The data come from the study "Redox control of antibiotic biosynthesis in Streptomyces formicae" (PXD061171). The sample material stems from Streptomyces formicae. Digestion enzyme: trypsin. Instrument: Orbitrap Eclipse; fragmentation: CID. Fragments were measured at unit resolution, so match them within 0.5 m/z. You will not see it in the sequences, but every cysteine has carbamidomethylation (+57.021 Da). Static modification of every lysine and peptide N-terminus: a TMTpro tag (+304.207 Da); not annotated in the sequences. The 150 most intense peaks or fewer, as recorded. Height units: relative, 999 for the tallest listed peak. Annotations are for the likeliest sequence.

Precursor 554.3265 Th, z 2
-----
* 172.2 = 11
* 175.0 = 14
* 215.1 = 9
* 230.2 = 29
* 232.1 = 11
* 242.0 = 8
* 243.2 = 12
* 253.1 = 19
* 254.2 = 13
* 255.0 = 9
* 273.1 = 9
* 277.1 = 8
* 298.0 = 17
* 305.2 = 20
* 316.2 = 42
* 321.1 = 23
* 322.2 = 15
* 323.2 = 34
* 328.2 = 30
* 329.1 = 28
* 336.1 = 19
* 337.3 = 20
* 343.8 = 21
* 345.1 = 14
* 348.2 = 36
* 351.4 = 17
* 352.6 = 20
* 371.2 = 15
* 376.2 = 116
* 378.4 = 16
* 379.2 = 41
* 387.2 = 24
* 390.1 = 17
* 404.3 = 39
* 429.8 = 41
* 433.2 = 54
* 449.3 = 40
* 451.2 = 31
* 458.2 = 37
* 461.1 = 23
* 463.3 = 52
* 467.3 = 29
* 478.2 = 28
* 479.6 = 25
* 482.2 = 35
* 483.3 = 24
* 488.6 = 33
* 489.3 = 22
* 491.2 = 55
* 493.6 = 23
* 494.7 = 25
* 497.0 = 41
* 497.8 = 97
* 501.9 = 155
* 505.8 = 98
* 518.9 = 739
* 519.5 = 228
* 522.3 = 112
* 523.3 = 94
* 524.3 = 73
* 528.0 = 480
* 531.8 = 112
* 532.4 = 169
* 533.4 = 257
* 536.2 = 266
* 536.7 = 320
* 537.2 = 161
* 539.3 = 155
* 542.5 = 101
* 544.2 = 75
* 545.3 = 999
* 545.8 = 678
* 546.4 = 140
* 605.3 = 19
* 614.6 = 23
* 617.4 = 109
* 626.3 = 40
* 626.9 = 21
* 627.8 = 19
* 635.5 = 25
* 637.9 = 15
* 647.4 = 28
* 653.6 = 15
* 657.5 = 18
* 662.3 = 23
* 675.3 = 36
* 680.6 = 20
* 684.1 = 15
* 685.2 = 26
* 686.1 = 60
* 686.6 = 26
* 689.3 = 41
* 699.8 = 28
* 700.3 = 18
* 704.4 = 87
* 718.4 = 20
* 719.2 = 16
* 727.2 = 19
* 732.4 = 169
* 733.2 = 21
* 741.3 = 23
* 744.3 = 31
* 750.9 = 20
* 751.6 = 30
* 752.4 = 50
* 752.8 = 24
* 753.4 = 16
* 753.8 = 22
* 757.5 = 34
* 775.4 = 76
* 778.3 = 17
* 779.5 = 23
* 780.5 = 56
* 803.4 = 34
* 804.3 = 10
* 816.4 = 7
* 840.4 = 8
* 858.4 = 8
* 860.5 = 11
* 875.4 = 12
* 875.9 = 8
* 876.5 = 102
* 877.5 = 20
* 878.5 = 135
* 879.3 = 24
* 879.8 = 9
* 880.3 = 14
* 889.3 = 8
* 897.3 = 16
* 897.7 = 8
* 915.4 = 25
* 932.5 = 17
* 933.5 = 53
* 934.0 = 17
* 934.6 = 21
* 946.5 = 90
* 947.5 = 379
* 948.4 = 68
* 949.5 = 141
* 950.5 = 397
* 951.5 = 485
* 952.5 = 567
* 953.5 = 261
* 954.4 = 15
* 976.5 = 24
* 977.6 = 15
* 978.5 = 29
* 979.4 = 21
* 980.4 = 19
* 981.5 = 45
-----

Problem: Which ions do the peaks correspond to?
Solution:
404.3 y4
491.2 y5 +S
732.4 y8 +GLA
376.2 b1 +A
433.2 b2 +G
617.4 b4 +LA
704.4 b5 +S
775.4 b6 +A
876.5 b7 +T
933.5 b8 +G
316.2 y3-NH3
387.2 y4-NH3
757.5 b6-H2O
348.2 a1
545.3 p-H2O^2
733.2 y8 iso1
877.5 b7 iso1

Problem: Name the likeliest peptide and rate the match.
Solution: {"AGLASATGR": "high"}

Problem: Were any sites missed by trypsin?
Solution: Count: 0.